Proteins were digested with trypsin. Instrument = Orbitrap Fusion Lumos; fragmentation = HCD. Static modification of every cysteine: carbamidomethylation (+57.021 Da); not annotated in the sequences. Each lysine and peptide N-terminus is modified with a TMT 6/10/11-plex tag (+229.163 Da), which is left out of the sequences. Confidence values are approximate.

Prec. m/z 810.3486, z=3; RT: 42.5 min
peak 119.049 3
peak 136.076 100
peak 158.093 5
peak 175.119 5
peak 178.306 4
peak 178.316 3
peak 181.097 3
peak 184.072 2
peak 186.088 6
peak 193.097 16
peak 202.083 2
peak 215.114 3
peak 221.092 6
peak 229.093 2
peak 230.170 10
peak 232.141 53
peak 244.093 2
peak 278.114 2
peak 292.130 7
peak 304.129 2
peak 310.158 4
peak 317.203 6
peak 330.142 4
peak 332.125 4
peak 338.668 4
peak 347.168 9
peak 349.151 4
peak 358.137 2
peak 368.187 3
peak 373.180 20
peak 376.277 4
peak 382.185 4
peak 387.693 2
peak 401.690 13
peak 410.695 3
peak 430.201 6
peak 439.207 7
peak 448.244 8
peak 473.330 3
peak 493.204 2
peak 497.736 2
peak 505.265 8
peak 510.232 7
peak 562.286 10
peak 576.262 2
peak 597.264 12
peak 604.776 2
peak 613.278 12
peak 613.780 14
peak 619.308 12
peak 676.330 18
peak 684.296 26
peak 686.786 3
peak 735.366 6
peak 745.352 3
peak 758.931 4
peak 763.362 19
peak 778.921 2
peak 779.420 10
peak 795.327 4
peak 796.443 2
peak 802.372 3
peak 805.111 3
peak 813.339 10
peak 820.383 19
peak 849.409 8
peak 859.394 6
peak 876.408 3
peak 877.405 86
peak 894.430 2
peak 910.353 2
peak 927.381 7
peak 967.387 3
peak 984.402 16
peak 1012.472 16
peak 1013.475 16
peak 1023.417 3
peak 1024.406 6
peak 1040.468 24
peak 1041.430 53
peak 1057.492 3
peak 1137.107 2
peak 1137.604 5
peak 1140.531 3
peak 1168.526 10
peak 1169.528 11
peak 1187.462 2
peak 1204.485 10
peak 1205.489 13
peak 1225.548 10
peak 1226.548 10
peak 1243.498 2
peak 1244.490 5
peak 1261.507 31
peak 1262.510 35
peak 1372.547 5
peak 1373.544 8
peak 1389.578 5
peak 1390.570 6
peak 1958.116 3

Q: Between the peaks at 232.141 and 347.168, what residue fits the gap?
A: The gap is 115.027, which matches aspartate (D), residue mass 115.027.

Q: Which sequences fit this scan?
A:
1) SMGGGGSGGYQGYGGNESSYDGR (confidence 99%)

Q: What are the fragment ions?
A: {"y1": 175.119, "y2": 232.141, "y3": 347.168, "y4": 510.232, "y5": 597.264, "y6": 684.296, "y7": 813.339, "y8": 927.381, "y9": 984.402, "y10": 1041.430, "y11": 1204.485, "y12": 1261.507, "y13": 1389.578, "b1": 317.203, "b2": 448.244, "b3": 505.265, "b4": 562.286, "b5": 619.308, "b6": 676.330, "b7": 763.362, "b8": 820.383, "b9": 877.405, "b10": 1040.468, "b11": 1168.526, "b12": 1225.548, "y1-NH3": 158.093, "y2-NH3": 215.114, "y3-NH3": 330.142, "y4-NH3": 493.204, "y7-H2O": 795.327, "y8-NH3": 910.353, "y10-H2O": 1023.417, "y10-NH3": 1024.406, "y11-NH3": 1187.462, "y12-H2O": 1243.498, "y12-NH3": 1244.490, "y13-NH3": 1372.547, "b7-H2O": 745.352, "b8-H2O": 802.372, "b9-H2O": 859.394, "a7": 735.366, "a9": 849.409, "a10": 1012.472, "a11": 1140.531, "GGS-H2O internal": 184.072, "QG internal": 186.088, "GY-CO internal": 193.097, "GGS internal": 202.083, "GY internal": 221.092, "GGN internal": 229.093, "NE internal": 244.093, "GGY internal": 278.114, "YQ internal": 292.130, "GYQ internal": 349.151, "GGNE internal": 358.137, "Y immonium": 136.076, "cleaved tag": 230.170, "a10+i": 1013.475, "b11+i": 1169.528, "y11+i": 1205.489, "b12+i": 1226.548, "y12+i": 1262.510, "y13-NH3+i": 1373.544, "y13+i": 1390.570}

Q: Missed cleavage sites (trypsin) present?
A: Missed sites: 0.

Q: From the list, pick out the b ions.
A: b1, b2, b3, b4, b5, b6, b7, b8, b9, b10, b11 and b12.